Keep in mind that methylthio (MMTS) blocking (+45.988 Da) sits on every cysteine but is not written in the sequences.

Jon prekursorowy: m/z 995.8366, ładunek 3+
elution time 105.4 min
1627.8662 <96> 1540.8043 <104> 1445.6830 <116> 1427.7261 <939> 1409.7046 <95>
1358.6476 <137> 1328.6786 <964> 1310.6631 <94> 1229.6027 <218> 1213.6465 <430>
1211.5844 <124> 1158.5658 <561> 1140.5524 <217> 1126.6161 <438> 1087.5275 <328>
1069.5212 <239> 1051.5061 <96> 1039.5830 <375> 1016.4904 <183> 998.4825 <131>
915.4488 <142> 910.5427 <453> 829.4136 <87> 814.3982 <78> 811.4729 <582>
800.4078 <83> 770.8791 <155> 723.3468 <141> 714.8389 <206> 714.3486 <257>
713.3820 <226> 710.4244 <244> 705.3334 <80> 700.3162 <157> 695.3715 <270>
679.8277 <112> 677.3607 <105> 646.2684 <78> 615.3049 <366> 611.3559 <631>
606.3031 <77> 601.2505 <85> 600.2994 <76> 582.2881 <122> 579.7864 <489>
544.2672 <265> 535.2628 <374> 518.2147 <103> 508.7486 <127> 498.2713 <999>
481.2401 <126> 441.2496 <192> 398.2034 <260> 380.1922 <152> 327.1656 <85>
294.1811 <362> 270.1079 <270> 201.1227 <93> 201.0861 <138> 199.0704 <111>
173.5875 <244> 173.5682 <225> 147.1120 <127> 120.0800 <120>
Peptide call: TGPAATTLSDTAAAESLVDSSEVTVIGFFK (confident)
Matched intensity: 65%
Bond coverage: 24 of 29
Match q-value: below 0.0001
Protein: Protein disulfide-isomerase (P4hb, P09103)
Residues: 135-164
Taxon: Mus musculus
Neutral mass: 2984.488 Da
Assigned peaks: {"F immonium": 120.08, "y1": 147.11, "AE internal": 201.09, "LS internal": 201.12, "y2": 294.18, "b4": 327.17, "b5-H2O": 380.19, "b5": 398.20, "y3": 441.25, "b6-H2O": 481.24, "y4": 498.27, "b7-H2O": 582.29, "b7": 600.30, "y5": 611.36, "b8-H2O": 695.37, "y6": 710.42, "b8": 713.38, "b9": 800.41, "y7": 811.47, "y8": 910.54, "b10": 915.45, "b11-H2O": 998.48, "b11": 1016.49, "y9": 1039.58, "b12-H2O": 1069.52, "b12": 1087.53, "y10": 1126.62, "b13-H2O": 1140.55, "b13": 1158.57, "b14-H2O": 1211.58, "y11": 1213.65, "b14": 1229.60, "y12-H2O": 1310.66, "y12": 1328.68, "b15": 1358.65, "b16": 1445.68, "y15": 1627.87}

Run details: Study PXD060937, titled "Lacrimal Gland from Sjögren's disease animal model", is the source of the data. The biological source of the sample is Mus musculus. Recorded for this sample: material: lacrimal gland; strain: BALB/c; health: healthy control; time: 38 weeks of age; extract: urea lysate, S-Trap tryptic digest. Protein cleavage by trypsin. The mass spectrometer used was Orbitrap Fusion ETD, with HCD as the fragmentation method.